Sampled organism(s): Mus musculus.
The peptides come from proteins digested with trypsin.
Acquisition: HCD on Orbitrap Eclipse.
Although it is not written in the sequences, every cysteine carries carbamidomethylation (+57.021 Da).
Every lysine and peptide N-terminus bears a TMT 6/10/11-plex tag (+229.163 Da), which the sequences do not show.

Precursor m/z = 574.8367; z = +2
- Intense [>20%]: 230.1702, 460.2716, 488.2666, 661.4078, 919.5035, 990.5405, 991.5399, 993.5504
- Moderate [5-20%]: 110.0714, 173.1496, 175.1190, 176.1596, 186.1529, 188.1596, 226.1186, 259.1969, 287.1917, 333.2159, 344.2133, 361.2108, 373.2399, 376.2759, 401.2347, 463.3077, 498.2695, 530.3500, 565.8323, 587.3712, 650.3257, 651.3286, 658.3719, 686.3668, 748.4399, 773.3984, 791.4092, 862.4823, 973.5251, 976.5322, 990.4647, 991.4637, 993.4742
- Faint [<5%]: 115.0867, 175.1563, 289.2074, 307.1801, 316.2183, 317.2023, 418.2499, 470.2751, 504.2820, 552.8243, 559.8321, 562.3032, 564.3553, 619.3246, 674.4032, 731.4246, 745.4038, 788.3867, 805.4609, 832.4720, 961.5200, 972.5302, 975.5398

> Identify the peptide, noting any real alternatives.
GGGSPTSK
Confidence: very strong

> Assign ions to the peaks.
376.2759 y1
463.3077 y2
564.3553 y3
661.4078 y4
748.4399 y5
805.4609 y6
862.4823 y7
287.1917 b1
344.2133 b2
401.2347 b3
488.2666 b4
686.3668 b6
773.3984 b7
259.1969 a1
316.2183 a2
373.2399 a3
460.2716 a4
658.3719 a6
745.4038 a7
565.8323 p-H2O(2+)
230.1702 cleaved tag